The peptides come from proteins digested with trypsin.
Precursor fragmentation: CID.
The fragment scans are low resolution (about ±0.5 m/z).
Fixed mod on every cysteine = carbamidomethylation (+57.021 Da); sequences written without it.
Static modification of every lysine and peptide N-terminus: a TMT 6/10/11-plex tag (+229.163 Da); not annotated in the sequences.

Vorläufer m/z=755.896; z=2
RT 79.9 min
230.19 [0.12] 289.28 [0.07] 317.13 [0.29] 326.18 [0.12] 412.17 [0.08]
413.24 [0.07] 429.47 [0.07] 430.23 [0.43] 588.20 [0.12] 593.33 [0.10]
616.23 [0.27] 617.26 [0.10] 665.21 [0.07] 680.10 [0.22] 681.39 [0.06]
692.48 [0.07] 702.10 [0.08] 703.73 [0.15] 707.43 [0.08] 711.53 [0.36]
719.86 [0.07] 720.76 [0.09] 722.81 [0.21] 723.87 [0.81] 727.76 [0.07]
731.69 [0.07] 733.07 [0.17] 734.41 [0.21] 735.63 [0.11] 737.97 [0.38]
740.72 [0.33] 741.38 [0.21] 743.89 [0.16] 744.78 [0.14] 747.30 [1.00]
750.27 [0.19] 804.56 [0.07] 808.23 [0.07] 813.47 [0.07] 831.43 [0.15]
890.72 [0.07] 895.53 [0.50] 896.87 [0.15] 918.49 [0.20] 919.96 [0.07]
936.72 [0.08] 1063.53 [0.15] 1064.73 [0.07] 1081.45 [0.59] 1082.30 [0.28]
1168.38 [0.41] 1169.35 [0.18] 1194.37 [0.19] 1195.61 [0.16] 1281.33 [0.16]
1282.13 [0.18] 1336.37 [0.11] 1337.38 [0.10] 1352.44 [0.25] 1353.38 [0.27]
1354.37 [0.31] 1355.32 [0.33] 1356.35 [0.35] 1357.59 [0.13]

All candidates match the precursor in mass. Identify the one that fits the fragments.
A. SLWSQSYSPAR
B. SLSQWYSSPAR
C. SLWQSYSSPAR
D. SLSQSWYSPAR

Answer: A

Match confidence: very high, 99%
Identified fragments: {"a1": 289.28, "b1": 317.13, "y3-NH3": 326.18, "b2-H2O or y4-H2O": 412.17, "y4 or b2": 430.23, "a3": 588.20, "y5": 593.33, "b3": 616.23, "b3 13C": 617.26, "y6": 680.10, "p-H2O^2": 747.30, "y7": 808.23, "b5-H2O": 813.47, "b5": 831.43, "y8": 895.53, "b6": 918.49, "b7-H2O or y9-H2O": 1063.53, "y9": 1081.45, "y9 13C": 1082.30, "b8": 1168.38, "b8 13C": 1169.35, "y10": 1194.37, "b10": 1336.37, "b10 13C": 1337.38}